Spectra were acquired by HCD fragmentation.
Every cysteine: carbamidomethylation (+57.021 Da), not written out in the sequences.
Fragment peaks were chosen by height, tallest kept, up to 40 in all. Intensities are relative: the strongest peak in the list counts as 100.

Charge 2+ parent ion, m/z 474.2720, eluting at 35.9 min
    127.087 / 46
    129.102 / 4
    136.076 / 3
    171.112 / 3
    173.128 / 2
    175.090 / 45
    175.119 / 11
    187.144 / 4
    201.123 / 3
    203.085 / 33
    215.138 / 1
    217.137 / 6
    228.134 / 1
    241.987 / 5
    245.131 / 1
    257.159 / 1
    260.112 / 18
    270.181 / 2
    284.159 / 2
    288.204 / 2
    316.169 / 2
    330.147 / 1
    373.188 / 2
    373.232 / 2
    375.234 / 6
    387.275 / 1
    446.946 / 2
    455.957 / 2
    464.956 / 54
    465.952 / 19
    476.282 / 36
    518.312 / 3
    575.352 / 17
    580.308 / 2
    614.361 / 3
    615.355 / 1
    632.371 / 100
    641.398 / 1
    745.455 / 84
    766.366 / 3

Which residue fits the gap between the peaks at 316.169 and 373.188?
Peak-to-peak difference 57.019; matches glycine (G), residue mass 57.021.

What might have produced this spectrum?
1. AMLGVTTVR	99%

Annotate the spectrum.
171.112,internal LG
173.128,internal VT-CO
175.090,a2
175.119,y1
201.123,internal VT
203.085,b2
217.137,internal ML-CO
245.131,internal ML
257.159,y2-NH3
270.181,internal LGV
316.169,b3
373.188,b4
373.232,y7++
375.234,y3
476.282,y4
575.352,y5
614.361,y6-H2O
632.371,y6
745.455,y7

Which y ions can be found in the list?
y1, y3, y4, y5, y6 and y7.